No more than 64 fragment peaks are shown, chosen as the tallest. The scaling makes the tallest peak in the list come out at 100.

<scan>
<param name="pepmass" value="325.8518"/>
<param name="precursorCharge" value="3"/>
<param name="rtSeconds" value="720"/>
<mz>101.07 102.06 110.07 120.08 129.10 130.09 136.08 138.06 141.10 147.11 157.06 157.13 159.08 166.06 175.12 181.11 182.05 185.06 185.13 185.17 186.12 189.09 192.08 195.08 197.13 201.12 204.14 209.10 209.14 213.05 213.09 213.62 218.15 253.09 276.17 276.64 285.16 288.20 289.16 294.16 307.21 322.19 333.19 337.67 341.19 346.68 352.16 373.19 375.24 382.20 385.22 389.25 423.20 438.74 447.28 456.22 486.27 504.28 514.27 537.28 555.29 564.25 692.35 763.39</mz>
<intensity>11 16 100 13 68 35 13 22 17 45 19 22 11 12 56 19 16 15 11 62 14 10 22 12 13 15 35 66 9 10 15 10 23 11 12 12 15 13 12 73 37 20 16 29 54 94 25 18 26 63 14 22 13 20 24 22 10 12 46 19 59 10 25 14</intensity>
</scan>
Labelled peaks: immonium H = 110.07, y6++ = 346.68, y1-H2O = 129.10, internal AH = 209.10, y7++ = 382.20, a2 = 185.17, y5 = 555.29, y3 = 341.19, y1 = 147.11, y1-NH3 = 130.09, y2 = 204.14, y6-H2O++ = 337.67, y6 = 692.35, internal HVD = 352.16, internal IA-CO = 157.13, y4 = 456.22, internal IAH = 322.19, y8++ = 438.74, internal AH-CO = 181.11, y5-H2O = 537.28, y7-H2O++ = 373.19, y7 = 763.39, y2-H2O = 186.12, internal AHVD = 423.20, internal DH = 253.09, internal IA = 185.13
Putative peptide: VIAHVDHGK
Confidence: moderate
Lower-ranked matches: VLAHVDHGK, very weak
These differ only by I and L, which have the same mass.

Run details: Species: Homo sapiens. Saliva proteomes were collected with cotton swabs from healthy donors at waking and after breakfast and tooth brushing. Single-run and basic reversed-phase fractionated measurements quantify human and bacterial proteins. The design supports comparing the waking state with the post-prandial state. The data were collected using HCD fragmentation.